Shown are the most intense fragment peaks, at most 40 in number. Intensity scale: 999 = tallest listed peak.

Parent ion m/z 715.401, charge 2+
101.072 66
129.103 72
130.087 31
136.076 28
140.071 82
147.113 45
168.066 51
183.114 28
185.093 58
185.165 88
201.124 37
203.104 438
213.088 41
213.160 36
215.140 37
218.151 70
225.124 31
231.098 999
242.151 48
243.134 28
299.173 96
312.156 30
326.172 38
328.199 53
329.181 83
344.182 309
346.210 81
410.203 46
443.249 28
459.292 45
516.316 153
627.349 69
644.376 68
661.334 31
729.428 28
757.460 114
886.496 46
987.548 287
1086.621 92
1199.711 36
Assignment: TELVTELQGLQAK, probability 99%
Modifications: none
Theoretical neutral mass: 1428.7824 Da
Cleavages seen: 11 of 12
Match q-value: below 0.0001
From protein: Serine--tRNA ligase (serS, A0A0B7GRK3)
Location: 42-54
Precursor neutral mass: 1428.787 Da
Residues the ladder does not order: T1-E2
Peak identities:
mz,ion
231.098,b2
203.104,a2
344.182,b3
987.548,y9
516.316,y5
757.460,y7
299.173,internal-LQG
1086.621,y10
185.165,internal-LV-CO
329.181,y3-NH3
346.210,y3
129.103,y1-H2O
218.151,y2
627.349,y6-NH3
644.376,y6
101.072,imm(Q)
328.199,y3-H2O
242.151,internal-LQ
886.496,y8
147.113,y1
459.292,y4
213.088,b2-H2O
326.172,b3-H2O
215.140,internal-EL-CO
201.124,y2-NH3
1199.711,y11
213.160,internal-LV
225.124,internal-EL-H2O
130.087,y1-NH3
443.249,b4
243.134,internal-EL

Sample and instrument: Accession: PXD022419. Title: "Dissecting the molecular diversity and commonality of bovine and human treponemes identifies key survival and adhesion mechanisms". Recorded for this sample: material: cell pellet. enzyme=trypsin. Spectra from Q Exactive.